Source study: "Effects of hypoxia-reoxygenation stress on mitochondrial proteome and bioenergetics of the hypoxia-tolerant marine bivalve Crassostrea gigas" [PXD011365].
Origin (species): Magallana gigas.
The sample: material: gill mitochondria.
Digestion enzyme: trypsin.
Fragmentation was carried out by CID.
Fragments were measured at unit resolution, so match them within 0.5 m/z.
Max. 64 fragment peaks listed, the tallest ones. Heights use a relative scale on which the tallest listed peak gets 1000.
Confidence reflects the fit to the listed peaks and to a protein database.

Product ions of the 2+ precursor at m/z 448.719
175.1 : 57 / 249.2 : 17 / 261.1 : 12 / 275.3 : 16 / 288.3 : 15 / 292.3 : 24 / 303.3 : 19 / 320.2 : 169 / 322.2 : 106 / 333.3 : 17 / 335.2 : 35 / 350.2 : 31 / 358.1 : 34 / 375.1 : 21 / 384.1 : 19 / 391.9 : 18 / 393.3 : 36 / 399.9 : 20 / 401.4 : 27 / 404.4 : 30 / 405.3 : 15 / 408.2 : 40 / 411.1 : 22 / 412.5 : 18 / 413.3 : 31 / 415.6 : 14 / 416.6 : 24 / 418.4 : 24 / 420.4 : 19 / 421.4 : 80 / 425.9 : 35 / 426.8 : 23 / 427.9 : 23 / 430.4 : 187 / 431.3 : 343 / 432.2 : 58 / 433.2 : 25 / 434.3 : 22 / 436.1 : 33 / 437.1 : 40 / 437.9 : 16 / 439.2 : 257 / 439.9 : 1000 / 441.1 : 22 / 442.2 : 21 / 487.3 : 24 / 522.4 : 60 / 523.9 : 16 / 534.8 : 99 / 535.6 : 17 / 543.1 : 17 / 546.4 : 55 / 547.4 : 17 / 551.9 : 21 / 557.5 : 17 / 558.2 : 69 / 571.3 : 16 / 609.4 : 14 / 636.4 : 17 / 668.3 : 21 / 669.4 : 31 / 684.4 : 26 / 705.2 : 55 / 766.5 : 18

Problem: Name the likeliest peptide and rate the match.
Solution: QVM(ox)EAFR (98%)

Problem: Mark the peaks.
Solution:
y1: 175.1
y2: 322.2
y5^2: 335.2
b3-NH3: 358.1
b3: 375.1
y3: 393.3
parent-H2O^2: 439.9
b4-NH3: 487.3
b5-NH3: 558.2
y5: 669.4

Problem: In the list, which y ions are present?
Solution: y1, y2, y3 and y5.

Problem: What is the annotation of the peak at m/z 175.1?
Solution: m/z 175.1 is y1: the last residue (R), charge 1+.

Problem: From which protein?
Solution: Succinate--CoA ligase [ADP-forming] subunit beta, mitochondrial (CGI_10016417, K1QCQ5), residues 345 to 351; it is shared, with other genes numbering 3.

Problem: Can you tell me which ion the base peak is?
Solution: The peak at m/z 439.9 belongs to parent-H2O^2, i.e. the whole peptide after loss of water.